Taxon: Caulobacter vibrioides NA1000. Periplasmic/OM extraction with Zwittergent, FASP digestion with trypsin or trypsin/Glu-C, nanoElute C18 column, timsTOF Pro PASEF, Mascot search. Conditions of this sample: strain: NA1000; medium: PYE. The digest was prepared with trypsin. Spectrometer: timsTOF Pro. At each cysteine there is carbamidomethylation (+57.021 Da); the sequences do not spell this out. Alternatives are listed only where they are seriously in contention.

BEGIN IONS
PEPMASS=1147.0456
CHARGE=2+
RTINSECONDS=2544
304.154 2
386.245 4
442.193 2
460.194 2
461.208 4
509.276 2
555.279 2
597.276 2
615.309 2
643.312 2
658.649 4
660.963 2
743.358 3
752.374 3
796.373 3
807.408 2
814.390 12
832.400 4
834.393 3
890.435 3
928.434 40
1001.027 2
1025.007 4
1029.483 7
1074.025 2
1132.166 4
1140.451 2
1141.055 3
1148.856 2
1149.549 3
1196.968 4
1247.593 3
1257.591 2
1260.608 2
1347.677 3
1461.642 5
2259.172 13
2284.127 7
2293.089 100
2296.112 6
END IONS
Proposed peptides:
  TDAATLSTAGFDLTPPTEAERE (confidence 60%)
  something unlisted (confidence 40%)
Observed mass: 2292.077 Da
Interpreted peaks:
- y8+, 928.434
- y9+, 1029.483
- y11+, 1257.591
- b9+, 832.400
- b5-H2O+, 442.193
- b6-H2O+, 555.279
- b8-H2O+, 743.358
- b9-H2O+, 814.390
- p+, 2293.089